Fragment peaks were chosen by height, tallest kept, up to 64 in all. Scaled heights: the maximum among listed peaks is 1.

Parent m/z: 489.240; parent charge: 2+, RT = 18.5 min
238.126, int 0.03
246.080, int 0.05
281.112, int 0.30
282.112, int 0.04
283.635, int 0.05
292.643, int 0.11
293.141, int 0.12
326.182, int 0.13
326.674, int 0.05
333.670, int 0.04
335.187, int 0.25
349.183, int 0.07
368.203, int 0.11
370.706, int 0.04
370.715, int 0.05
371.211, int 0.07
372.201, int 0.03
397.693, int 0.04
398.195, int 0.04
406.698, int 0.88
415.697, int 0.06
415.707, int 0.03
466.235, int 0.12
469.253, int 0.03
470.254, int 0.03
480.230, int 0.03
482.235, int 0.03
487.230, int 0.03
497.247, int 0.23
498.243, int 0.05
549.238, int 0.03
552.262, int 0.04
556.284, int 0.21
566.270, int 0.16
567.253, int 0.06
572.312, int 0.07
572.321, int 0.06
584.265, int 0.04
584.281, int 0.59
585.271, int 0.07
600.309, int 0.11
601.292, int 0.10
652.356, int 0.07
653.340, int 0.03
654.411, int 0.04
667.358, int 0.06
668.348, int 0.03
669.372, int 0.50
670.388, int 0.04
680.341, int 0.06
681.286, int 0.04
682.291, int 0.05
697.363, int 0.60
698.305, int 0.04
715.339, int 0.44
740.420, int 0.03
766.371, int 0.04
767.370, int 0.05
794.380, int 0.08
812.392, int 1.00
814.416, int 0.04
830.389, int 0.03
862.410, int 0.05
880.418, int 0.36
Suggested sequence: PNRESLDF
Probability: 0.99
Modified residues: none
Calculated mass: 976.4614 Da
Intensity explained: 67%
Cleavages seen: 7 of 7
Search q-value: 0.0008
Measured neutral mass: 976.465 Da
Order taken from the database: none
Identified fragments: 812.392 is b7, 406.698 is b7++, 697.363 is b6, 584.281 is b5, 669.372 is a6, 880.418 is y7, 281.112 is y2, 497.247 is b4, 556.284 is a5, 566.270 is b5-H2O, 368.203 is b3, 292.643 is b5++, 794.380 is b7-H2O, 349.183 is b6++, 680.341 is b6-NH3, 567.253 is b5-NH3, 283.635 is b5-H2O++, 862.410 is y7-H2O, 766.371 is y6, 397.693 is b7-H2O++, 469.253 is a4, 480.230 is prec-H2O++, 487.230 is internal NRES

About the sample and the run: The biological source of the sample is Mus musculus. Sample details: material: pancreas; extract: endogenous peptide extract. The spectra come from peptides that were not subjected to protease digestion. Run on timsTOF HT.